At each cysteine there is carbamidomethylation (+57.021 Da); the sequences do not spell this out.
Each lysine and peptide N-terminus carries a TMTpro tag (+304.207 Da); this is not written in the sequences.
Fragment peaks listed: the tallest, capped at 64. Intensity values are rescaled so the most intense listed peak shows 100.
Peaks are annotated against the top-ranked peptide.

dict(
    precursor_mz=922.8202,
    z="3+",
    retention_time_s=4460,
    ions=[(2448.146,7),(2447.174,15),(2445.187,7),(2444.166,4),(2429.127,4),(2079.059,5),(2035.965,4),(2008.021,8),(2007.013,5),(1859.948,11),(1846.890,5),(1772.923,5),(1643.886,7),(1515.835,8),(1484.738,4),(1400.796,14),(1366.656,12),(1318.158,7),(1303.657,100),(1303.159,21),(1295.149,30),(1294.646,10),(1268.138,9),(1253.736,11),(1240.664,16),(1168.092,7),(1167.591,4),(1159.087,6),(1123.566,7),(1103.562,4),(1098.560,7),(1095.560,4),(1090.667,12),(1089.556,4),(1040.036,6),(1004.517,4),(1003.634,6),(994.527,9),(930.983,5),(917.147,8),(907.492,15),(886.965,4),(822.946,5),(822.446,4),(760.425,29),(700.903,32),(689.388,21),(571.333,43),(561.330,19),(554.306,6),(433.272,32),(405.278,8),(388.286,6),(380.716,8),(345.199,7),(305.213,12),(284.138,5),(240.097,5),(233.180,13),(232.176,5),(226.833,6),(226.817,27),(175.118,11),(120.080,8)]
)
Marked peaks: {"y(1)": 175.12, "y(4)": 571.33, "y(5)": 1003.63, "y(6)": 1090.67, "y(7)": 1253.74, "y(8)": 1400.80, "y(8) 2+": 700.90, "y(9)": 1515.84, "y(10)": 1643.89, "y(10) 2+": 822.45, "y(11)": 1772.92, "y(11) 2+": 886.97, "y(12)": 1859.95, "y(13)": 2007.01, "y(15) 2+": 1103.56, "y(16) 2+": 1167.59, "b(1)": 433.27, "b(2)": 561.33, "b(3)": 689.39, "b(4)": 760.43, "b(5)": 907.49, "b(6)": 994.53, "b(7)": 1123.57, "b(9)": 1366.66, "b(13) 2+": 1098.56, "y(4)-NH3": 554.31, "y(16)-NH3 2+": 1159.09, "b(13)-H2O 2+": 1089.56, "a(1)": 405.28, "p-NH3 3+": 917.15, "internal PW": 284.14, "imm F": 120.08, "intact tag": 305.21, "y(10) 2+ iso1": 822.95, "y(16) 2+ iso1": 1168.09, "y(13) iso1": 2008.02}
Candidates, best first:
#1 QQQAFSEQDFYSKPWLR, probability 99%
Chemical formula: C115[13C]14H190N28[15N]4O35; Theoretical neutral mass: 2765.4422 Da; Mass error: -1.3 ppm; Explained intensity: 54%; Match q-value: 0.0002; Source protein: L,D-TPase catalytic domain-containing protein (Bd3176, Q6MII1); Taxon: Bdellovibrio bacteriovorus; Order not fixed by the main ion series: P14-L16

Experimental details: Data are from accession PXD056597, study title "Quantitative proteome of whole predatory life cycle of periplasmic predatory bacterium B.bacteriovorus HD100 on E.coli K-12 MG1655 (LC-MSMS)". The sample originates from Bdellovibrio bacteriovorus HD100. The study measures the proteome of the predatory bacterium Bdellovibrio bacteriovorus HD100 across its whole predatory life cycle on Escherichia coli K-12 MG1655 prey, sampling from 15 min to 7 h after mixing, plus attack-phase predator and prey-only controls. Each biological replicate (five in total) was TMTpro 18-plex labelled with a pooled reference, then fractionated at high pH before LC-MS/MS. The sample: strain: HD100 and K-12 MG1655; material: cell pellet; genotype: wild type; medium: Ca/HEPES buffer. The peptides come from proteins digested with trypsin. Spectrometer: Orbitrap Fusion Lumos.